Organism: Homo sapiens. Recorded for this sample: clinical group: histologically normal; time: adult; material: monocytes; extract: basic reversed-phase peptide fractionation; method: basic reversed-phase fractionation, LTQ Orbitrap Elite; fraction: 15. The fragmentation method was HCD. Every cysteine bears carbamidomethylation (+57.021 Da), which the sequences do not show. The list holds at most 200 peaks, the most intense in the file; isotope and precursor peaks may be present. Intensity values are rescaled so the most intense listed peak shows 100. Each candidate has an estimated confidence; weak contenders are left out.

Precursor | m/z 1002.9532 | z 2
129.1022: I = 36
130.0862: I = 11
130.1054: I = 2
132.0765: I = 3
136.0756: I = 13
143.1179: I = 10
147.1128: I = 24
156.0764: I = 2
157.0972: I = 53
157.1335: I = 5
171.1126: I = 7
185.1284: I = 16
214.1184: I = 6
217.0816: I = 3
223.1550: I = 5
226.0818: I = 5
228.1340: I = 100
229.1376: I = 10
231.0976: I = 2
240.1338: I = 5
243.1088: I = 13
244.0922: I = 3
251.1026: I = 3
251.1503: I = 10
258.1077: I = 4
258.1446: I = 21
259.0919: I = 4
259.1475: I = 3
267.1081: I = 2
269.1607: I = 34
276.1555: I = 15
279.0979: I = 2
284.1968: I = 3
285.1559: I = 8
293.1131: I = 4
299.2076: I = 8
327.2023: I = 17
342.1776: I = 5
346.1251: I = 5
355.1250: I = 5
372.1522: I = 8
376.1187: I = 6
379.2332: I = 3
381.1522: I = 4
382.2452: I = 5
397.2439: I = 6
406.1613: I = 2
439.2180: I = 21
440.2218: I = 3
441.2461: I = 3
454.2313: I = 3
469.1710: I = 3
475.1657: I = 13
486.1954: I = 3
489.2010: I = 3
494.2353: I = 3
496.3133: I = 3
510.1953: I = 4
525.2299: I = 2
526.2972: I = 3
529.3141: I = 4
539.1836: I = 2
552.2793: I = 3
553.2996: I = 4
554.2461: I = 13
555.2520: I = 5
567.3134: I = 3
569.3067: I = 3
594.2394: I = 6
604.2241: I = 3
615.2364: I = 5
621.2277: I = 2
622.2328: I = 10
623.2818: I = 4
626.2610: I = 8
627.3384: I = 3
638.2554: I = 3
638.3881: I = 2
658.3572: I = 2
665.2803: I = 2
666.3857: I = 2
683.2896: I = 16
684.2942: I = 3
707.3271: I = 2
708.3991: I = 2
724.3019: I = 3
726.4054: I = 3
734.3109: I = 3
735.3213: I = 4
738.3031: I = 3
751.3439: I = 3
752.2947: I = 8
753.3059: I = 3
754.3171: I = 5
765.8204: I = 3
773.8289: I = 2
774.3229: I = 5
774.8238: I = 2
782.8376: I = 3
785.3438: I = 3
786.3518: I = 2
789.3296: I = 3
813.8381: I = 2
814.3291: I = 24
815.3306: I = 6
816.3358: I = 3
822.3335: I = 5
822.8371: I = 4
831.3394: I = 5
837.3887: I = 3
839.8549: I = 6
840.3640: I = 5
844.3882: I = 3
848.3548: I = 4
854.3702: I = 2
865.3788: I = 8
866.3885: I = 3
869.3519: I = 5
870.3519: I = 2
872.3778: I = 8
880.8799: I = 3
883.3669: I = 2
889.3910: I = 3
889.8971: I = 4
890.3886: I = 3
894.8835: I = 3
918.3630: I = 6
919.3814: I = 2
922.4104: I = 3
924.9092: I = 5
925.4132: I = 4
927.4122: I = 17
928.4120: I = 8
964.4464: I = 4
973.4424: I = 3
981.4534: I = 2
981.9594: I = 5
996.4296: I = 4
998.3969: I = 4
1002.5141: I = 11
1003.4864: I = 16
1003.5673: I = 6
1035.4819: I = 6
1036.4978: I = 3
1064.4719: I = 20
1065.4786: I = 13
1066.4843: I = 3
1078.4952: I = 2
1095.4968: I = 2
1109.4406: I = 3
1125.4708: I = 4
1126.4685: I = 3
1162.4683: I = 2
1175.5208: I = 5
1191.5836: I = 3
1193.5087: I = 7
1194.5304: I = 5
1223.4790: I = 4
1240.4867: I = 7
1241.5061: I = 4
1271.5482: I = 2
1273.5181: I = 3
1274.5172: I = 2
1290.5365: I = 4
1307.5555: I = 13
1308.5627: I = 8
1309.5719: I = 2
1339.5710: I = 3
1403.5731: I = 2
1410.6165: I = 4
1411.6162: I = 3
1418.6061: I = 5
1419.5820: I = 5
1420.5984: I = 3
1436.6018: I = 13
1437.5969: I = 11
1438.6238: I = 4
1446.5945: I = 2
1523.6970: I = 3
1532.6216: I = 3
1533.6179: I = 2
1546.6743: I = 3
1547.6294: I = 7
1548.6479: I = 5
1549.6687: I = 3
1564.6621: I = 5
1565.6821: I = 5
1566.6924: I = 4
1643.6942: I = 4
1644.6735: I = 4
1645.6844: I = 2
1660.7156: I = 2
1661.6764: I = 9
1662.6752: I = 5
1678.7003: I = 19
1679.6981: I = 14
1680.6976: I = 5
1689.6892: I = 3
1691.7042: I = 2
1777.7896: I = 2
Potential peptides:
  [Carbamyl]-LAVNQENEHLMEDYEK | 0.99
Calculated monoisotopic mass: 2003.8895 Da; Share of listed intensity explained: 62%; Cleavages seen: 15 of 15; Protein's organism: Homo sapiens; Measured neutral mass: 2003.892 Da; Residues the ladder does not order: none
Labelled peaks: {"228.1340": "b2", "157.0972": "b1", "129.1022": "a1", "147.1128": "y1", "814.3291": "y6", "439.2180": "y3", "258.1446": "y2-H2O", "1064.4719": "y8", "1678.7003": "y13", "327.2023": "b3", "927.4122": "y7", "683.2896": "y5", "276.1555": "y2", "1679.6981": "y13 iso1", "1307.5555": "y10", "554.2461": "y4", "1436.6018": "y11", "1065.4786": "y8 iso1", "136.0756": "imm Y", "243.1088": "int. NQ", "130.0862": "y1-NH3", "1437.5969": "y11 iso1", "229.1376": "b2 iso1", "143.1179": "int. AV-CO", "251.1503": "int. HL", "1661.6764": "y13-NH3", "1308.5627": "y10 iso1", "285.1559": "int. AVN", "928.4120": "y7 iso1", "299.2076": "a3", "372.1522": "int. NQE", "865.3788": "b14++", "1547.6294": "y12-NH3", "1193.5087": "y9", "171.1126": "int. AV", "839.8549": "y13++", "376.1187": "int. MED", "214.1184": "int. VN", "815.3306": "y6 iso1", "1419.5820": "y11-NH3", "1680.6976": "y13 iso2", "223.1550": "int. HL-CO", "1564.6621": "y12", "831.3394": "y13-NH3++", "774.3229": "y12-NH3++", "1662.6752": "y13-NH3 iso1", "924.9092": "y15++", "226.0818": "int. EN-H2O", "555.2520": "y4 iso1", "840.3640": "y13++ iso1", "342.1776": "int. VNQ", "925.4132": "y15++ iso1", "381.1522": "int. NEH", "1290.5365": "y10-NH3", "258.1077": "int. QE", "293.1131": "int. YE", "889.8971": "y14++ iso1", "510.1953": "int. ENEH", "1066.4843": "y8 iso2", "569.3067": "b5", "684.2942": "y5 iso1", "880.8799": "y14-NH3++", "1191.5836": "b10", "486.1954": "int. NQEN", "251.1026": "int. DY-CO", "440.2218": "y3 iso1", "441.2461": "b4", "782.8376": "y12++", "489.2010": "int. LMED", "244.0922": "int. EN", "889.3910": "y14++", "816.3358": "y6 iso2", "494.2353": "int. NEHL", "552.2793": "b5-NH3", "259.1475": "y2-H2O iso1", "1078.4952": "b9", "665.2803": "y5-H2O", "1309.5719": "y10 iso2", "130.1054": "a1 iso1", "267.1081": "int. EH", "774.8238": "y12-NH3++ iso1", "773.8289": "y12-H2O++", "279.0979": "int. DY", "539.1836": "int. MEDY"}